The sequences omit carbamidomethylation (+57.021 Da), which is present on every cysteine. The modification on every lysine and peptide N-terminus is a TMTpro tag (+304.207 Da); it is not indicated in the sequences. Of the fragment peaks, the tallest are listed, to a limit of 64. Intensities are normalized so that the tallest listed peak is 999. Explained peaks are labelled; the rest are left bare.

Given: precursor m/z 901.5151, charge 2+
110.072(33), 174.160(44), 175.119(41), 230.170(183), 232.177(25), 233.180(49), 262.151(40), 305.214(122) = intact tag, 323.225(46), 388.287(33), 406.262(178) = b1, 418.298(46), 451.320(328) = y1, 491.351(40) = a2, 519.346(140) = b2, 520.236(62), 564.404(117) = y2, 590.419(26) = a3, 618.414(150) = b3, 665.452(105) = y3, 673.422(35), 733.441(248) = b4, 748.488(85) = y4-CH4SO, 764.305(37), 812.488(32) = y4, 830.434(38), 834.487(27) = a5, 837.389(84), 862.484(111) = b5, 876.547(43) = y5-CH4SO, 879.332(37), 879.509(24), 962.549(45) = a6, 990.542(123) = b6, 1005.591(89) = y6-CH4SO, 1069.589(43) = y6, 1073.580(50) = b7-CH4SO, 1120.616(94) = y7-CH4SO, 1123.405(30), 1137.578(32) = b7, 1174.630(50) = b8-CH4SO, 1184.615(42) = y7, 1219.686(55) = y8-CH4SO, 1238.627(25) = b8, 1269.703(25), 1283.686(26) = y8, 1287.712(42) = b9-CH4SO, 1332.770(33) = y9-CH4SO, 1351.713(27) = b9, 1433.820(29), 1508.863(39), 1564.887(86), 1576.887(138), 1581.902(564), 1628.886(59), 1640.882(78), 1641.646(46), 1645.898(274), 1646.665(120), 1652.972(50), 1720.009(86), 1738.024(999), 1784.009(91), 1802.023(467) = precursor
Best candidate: TIVDEQM[+15.9949]TLK
P(correct): 99%
PTMs: oxidation on M7; Chemical formula: C66[13C]14H138N14[15N]4O25S; Calculated mass: 1801.0152 Da; Mass error: +0.2 ppm; Share of listed intensity explained: 46%; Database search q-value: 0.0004; Protein match: Complex I assembly factor ACAD9, mitochondrial (ACAD9, A0A9F2R193); Protein positions: 512-521; Order taken from the database: none

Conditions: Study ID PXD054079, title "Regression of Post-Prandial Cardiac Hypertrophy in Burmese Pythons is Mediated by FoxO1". Organism: Python bivittatus. Experimental condition: material: heart ventricle tissue; mixed: pooled feeding timepoints (TMT multiplex). Digestion enzyme: trypsin. MS used: Q Exactive HF-X. The peak lists were processed by MaxQuant, which moves fragments of known charge to their 1+ m/z.